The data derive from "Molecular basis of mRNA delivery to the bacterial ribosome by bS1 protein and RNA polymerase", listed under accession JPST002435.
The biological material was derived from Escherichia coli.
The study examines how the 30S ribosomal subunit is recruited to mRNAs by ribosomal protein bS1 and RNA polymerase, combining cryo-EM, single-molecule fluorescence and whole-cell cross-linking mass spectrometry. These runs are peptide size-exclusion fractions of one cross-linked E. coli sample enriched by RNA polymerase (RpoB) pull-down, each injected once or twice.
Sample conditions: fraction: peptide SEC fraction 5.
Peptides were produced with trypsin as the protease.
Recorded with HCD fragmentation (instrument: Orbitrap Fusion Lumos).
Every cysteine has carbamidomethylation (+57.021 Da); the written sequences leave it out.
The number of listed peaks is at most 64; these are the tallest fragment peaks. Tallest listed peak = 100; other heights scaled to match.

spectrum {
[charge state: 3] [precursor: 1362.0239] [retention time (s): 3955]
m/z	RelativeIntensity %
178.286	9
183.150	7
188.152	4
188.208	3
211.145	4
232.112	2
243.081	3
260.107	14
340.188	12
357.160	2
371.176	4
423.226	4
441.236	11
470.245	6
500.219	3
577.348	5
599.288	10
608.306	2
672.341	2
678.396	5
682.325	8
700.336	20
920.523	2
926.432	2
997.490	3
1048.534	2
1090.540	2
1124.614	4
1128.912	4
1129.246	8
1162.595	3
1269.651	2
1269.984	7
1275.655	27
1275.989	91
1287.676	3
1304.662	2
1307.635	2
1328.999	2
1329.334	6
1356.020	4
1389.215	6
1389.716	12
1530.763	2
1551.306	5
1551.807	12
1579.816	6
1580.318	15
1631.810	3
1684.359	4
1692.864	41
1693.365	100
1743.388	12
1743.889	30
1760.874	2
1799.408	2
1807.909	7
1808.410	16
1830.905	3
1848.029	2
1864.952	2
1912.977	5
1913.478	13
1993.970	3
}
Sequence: VCPIETPEGPNIGLINSLSVYAQTNEYGFLETPYR(+14.02)K, fairly high, 85%
PTMs: methylation on R35 | Mass error: +4.9 ppm | Backbone bonds with an ion: 19 of 35 | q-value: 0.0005 | Protein match: DNA-directed RNA polymerase subunit beta (rpoB, P0A8V4) | Location: 558-593 | Neutral mass: 4083.050 Da
Peak identities: 232.112 a2, 260.107 b2, 340.188 internal PIE, 357.160 b3, 371.176 internal CPI, 441.236 internal PIET, 470.245 b4, 500.219 internal CPIE, 577.348 y4, 599.288 b5, 608.306 internal PEGPNI, 672.341 a6, 678.396 y5, 682.325 b6-H2O, 700.336 b6, 920.523 y7, 926.432 b8, 997.490 y16++, 1090.540 y18++, 1124.614 y9, 1275.655 y34+++, 1275.989 y34+++ iso1, 1287.676 y10, 1307.635 b12, 1328.999 y35+++, 1329.334 y35+++ iso1, 1356.020 prec-H2O+++, 1389.215 y24++, 1389.716 y24++ iso1, 1530.763 y12, 1551.306 y27++, 1551.807 y27++ iso1, 1579.816 y28++, 1580.318 y28++ iso1, 1631.810 y13, 1684.359 y30-NH3++, 1692.864 y30++, 1693.365 y30++ iso1, 1743.388 y31++, 1743.889 y31++ iso1, 1799.408 y32-NH3++, 1807.909 y32++, 1808.410 y32++ iso1, 1830.905 y15, 1912.977 y34++, 1913.478 y34++ iso1, 1993.970 y16